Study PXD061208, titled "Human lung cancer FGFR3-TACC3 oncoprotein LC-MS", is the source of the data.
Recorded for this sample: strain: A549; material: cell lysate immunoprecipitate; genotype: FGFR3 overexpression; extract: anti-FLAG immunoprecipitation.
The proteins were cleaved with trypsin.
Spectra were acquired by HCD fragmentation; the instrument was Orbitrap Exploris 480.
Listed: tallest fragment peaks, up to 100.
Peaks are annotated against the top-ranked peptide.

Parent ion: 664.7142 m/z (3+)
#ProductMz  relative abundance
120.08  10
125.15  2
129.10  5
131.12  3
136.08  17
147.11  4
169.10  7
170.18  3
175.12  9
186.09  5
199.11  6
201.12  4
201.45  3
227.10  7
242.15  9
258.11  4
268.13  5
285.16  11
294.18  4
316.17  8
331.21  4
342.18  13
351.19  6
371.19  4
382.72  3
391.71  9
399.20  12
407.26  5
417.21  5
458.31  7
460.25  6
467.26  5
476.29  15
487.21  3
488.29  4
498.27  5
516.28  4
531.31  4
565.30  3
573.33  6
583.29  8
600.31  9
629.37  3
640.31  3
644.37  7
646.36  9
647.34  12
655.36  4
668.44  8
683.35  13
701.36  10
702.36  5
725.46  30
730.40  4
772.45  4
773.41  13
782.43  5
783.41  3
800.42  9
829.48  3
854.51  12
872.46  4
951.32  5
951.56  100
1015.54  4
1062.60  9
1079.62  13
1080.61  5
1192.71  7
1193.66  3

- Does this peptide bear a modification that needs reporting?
  No, there is none to report.

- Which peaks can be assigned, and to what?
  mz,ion
175.12,y1+
458.31,y4+
668.44,y6+
725.46,y7+
854.51,y8+
951.56,y9+
476.29,y9++
1079.62,y10+
1192.71,y11+
186.09,b2+
285.16,b3+
600.31,b6+
701.36,b7+
800.42,b8+
1062.60,y10-NH3+
531.31,y10-H2O++
268.13,b3-NH3+
583.29,b6-NH3+
683.35,b7-H2O+
782.43,b8-H2O+
783.41,b8-NH3+
169.10,PA internal
199.11,PE-CO internal
201.12,TV internal
227.10,PE internal
242.15,LQ internal
316.17,PAF internal
417.21,PAFT internal
516.28,PAFTV internal
565.30,PEGPLA internal
120.08,imm F

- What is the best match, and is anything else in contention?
  QGVPAFTVLQPEGPLAVLR
Confidence: high

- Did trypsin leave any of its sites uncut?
  No.